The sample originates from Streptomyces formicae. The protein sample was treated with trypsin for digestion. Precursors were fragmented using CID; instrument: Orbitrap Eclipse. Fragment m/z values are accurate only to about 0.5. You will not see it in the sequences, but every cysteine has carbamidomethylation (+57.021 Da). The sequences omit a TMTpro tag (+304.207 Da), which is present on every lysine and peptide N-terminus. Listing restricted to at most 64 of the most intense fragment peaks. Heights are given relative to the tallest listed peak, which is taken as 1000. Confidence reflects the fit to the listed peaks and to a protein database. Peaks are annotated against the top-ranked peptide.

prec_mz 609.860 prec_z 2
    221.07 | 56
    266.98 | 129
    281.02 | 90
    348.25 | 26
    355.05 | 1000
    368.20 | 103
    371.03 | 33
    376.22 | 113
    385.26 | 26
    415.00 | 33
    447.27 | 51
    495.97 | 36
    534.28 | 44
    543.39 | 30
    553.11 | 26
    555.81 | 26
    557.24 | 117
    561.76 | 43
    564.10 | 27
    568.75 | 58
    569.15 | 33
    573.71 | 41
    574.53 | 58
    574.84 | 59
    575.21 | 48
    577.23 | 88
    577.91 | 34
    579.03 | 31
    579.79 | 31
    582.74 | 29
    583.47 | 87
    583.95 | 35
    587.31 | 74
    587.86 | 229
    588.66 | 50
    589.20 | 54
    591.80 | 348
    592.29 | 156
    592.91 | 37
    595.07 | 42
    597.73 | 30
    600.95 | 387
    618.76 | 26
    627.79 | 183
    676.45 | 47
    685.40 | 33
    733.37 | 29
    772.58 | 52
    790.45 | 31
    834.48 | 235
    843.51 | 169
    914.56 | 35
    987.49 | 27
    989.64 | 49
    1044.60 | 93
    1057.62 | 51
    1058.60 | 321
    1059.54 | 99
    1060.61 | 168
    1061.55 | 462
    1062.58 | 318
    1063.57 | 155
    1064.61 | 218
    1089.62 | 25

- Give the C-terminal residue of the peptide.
  Arginine, symbol R.

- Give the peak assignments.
  385.26 is y3, 543.39 is y5, 685.40 is y7, 772.58 is y8, 843.51 is y9, 376.22 is b1, 447.27 is b2, 534.28 is b3, 676.45 is b5, 733.37 is b6, 834.48 is b7, 1044.60 is b9, 368.20 is y3-17, 587.31 is b4-18, 348.25 is a1, 577.23 is a4, 600.95 is precursor-18(2+)

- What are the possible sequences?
  AASAAGTPIR (99%)

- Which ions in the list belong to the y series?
  y3, y5, y7, y8 and y9.

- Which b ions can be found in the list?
  b1, b2, b3, b5, b6, b7 and b9.

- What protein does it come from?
  4-hydroxy-3-methylbut-2-en-1-yl diphosphate synthase (flavodoxin) (ispG, A0A291QKR2), residues 138 to 147.